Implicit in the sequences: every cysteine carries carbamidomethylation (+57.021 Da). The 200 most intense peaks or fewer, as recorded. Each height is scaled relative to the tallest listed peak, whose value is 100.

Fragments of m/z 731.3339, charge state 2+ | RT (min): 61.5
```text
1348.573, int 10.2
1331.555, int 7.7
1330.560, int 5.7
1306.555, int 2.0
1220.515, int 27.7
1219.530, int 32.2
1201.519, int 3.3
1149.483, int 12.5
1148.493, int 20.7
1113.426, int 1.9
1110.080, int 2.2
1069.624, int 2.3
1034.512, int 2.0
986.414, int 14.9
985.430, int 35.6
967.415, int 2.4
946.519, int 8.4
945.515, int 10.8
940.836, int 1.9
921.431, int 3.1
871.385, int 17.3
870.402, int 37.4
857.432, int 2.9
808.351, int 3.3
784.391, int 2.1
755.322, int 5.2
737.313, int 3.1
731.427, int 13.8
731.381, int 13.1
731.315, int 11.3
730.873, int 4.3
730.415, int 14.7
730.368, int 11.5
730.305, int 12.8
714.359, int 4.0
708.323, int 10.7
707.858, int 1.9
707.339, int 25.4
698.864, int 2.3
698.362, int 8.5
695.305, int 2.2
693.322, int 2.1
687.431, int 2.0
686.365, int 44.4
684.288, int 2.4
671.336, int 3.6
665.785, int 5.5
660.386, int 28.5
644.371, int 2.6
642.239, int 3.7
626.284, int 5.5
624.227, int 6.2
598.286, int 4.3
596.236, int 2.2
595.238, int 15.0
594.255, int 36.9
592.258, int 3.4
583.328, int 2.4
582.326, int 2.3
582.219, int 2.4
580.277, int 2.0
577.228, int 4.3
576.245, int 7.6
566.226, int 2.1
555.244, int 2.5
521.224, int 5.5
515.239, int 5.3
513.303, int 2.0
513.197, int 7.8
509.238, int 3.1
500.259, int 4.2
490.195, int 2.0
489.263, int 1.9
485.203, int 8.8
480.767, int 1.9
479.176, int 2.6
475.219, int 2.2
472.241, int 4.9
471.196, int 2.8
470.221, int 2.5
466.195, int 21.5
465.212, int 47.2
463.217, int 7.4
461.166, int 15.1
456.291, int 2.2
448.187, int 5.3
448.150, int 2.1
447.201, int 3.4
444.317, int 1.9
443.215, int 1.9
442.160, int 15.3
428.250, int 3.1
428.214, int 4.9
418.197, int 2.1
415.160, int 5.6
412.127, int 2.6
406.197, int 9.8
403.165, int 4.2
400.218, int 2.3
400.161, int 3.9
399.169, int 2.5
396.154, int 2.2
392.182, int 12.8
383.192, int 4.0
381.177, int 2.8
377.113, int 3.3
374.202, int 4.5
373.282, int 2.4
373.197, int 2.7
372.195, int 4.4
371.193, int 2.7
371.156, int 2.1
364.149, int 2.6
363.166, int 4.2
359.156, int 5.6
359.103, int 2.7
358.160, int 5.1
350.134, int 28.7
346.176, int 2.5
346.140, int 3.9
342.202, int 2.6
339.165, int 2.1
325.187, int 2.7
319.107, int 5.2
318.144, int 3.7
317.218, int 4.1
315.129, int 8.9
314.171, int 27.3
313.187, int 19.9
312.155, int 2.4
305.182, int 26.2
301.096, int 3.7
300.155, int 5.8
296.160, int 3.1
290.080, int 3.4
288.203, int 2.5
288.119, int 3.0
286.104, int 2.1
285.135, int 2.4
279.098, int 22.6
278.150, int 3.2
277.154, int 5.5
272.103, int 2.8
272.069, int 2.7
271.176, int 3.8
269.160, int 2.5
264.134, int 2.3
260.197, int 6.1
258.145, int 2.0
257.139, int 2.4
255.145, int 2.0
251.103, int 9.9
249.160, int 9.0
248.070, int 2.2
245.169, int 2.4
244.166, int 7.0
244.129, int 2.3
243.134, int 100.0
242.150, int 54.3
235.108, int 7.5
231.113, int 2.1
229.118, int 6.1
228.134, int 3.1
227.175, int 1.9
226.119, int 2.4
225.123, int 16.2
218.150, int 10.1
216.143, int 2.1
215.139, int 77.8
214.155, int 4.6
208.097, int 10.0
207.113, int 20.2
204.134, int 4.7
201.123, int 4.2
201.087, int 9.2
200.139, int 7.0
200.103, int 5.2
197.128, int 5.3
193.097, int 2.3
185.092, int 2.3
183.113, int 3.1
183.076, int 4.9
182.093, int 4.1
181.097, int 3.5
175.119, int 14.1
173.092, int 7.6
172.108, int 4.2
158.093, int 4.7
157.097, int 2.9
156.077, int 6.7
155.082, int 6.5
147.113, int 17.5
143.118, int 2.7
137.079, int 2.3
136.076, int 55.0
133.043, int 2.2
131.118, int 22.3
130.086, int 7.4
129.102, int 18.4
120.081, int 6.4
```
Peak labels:
ion	m/z
b2	243.134
a2	215.139
immonium Y	136.076
y4	465.212
y7	870.402
y5	594.255
y8	985.430
y10	1219.530
internal AYD	350.134
b3	314.171
y3	305.182
y6	707.339
internal YD	279.098
y9	1148.493
internal AY-CO	207.113
y1-H2O	129.102
y1	147.113
b2-H2O	225.123
internal YDY	442.160
internal DYL	392.182
y11	1348.573
y2	218.150
internal YD-CO	251.103
internal YLE	406.197
internal Q(+0.98)A	201.087
internal YL-CO	249.160
internal AYDY	513.197
y11-NH3	1331.555
internal Q(+0.98)A-CO	173.092
y5-H2O	576.245
internal AY	235.108
y1-NH3	130.086
y2-H2O	200.139
y11-H2O	1330.560
internal DYLE	521.224
y11-H2O++	665.785
internal YL	277.154
y4-NH3	448.187
b6	755.322
internal CSA	319.107
y5-NH3	577.228
internal LEC	403.165
y2-NH3	201.123
internal CSA-H2O	301.096
b5	592.258
internal EC	290.080
y4-H2O	447.201
internal ECS	377.113
y10-H2O	1201.519
b3-H2O	296.160
b6-H2O	737.313
internal EC-H2O	272.069
internal ECS-H2O	359.103
internal Q(+0.98)AY	364.149
internal Q(+0.98)AYD	479.176
internal YDYL	555.244
y8-H2O	967.415
immonium Y isotope	137.079
immonium C(cam)	133.043
internal CS	248.070
internal ECSA	448.150
a2 isotope	216.143
internal YLEC	566.226
internal LECS	490.195
Best candidate: IQ(+0.98)AYDYLECSAK (98%)
PTMs: deamidation on Q2; Monoisotopic mass: 1460.6493 Da; Precursor error: +2.7 ppm; Matched intensity: 52%; Backbone bonds with an ion: 11 of 11; From protein: Rho-related GTP-binding protein RhoB (RHOB, P62745)

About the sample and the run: organism=Homo sapiens. Experimental condition: clinical group: histologically normal; time: fetal; material: brain; extract: basic reversed-phase peptide fractionation; method: basic reversed-phase fractionation, LTQ Orbitrap Elite; fraction: 13. Protein digestion was performed with trypsin. The method of fragmentation was HCD.